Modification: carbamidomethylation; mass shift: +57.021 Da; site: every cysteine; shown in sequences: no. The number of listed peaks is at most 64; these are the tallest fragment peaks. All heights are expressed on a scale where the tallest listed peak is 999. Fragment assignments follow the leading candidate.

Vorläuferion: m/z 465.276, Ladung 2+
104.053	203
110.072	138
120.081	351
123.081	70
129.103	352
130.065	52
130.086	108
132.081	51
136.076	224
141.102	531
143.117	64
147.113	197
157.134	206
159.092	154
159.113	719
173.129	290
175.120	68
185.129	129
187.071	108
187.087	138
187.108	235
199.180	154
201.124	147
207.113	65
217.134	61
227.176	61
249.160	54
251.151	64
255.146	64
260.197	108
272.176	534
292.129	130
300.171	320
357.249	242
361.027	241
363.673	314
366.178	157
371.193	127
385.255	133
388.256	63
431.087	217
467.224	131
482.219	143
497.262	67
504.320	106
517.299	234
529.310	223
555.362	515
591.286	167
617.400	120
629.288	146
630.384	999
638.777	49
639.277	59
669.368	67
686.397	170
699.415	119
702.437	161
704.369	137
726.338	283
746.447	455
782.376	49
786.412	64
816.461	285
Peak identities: 129.10 y1-H2O, 130.09 y1-NH3, 147.11 y1, 159.09 imm W, 260.20 y2, 272.18 a2, 300.17 b2, 371.19 internal-IEQ, 388.26 y3, 517.30 y4, 630.38 y5, 816.46 y6
Sequences that fit:
1. LWIEQLK (prob. 0.99)
Chemical formula: C45H72N10O11
Calculated mass: 928.5382 Da
Intensity explained: 28%
Bonds covered: 6 of 6
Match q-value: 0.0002
From protein: SLIT and NTRK-like family, member 5 (Slitrk5, M0R9U3)
Organism: Rattus norvegicus
Neutral mass: 928.537 Da
Order not shown by the fragments: none

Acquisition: Sampled organism(s): Rattus norvegicus. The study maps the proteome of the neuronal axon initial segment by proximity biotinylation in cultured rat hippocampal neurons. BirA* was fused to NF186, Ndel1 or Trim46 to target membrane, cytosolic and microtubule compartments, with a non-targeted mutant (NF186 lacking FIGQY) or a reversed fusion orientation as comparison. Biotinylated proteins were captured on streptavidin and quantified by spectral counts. Sample details: strain: Sprague-Dawley; material: primary hippocampal neurons; extract: streptavidin pull-down of biotinylated proteins. The protease here was trypsin. Fragment ions were generated by HCD.